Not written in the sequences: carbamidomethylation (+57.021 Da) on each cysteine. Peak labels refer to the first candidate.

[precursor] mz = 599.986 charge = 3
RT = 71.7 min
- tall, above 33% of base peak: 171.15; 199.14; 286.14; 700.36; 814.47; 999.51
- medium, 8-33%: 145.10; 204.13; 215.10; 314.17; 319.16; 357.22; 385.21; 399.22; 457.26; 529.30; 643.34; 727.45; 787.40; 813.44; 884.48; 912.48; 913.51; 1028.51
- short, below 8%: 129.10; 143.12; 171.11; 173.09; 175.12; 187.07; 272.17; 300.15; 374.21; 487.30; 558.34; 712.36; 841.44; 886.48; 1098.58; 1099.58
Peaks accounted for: 175.12 is y1 +R; 374.21 is y3 +AQ; 487.30 is y4 +L; 558.34 is y5 +A; 787.40 is y7 +ND; 886.48 is y8 +V; 357.22 is b3 +KID; 841.44 is b8; 912.48 is b9 +A; 712.36 is y14-H2O²⁺; 813.44 is a8; 884.48 is a9
Match: KIDALENGAVNDALAQR
Assignment confidence: highly likely
Formula: C75H128N24O27
Calculated mass: 1796.9381 Da
Matched intensity: 17%
Bond coverage: 8 of 16
Precursor neutral mass: 1796.936 Da

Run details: Enzyme: trypsin. Spectra were recorded on Orbitrap Exploris 480 using HCD fragmentation.